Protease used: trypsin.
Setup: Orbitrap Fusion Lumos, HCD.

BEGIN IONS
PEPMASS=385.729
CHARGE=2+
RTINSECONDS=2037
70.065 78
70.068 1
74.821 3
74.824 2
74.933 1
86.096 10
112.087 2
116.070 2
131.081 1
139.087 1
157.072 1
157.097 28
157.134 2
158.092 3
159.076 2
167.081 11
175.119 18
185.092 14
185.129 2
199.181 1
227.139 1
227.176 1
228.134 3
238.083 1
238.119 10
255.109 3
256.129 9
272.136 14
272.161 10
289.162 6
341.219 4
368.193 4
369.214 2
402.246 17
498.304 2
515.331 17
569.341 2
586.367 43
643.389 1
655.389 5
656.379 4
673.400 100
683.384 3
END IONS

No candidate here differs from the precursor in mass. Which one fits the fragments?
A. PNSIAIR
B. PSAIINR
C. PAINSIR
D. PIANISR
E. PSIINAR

Choice B, PSAIINR. b and y ions that find a matching peak: 2 for A, 9 for B, 2 for C, 2 for D and 4 for E.

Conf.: very high
Assigned peaks:
mz,ion
70.065,Imm-P
86.096,Imm-L/I
112.087,Imm-R-NH3
131.081,internal SA-CO
157.097,a2
157.134,internal AI-CO
158.092,y1-NH3
159.076,internal SA
167.081,b2-H2O
175.119,y1
185.092,b2
185.129,internal AI
199.181,internal II-CO
227.176,internal II
228.134,a3
238.119,b3-H2O
256.129,b3
272.136,y2-NH3
272.161,internal SAI
289.162,y2
341.219,a4
369.214,b4
402.246,y3
498.304,y4-NH3
515.331,y4
569.341,y5-NH3
586.367,y5
655.389,y6-H2O
656.379,y6-NH3
673.400,y6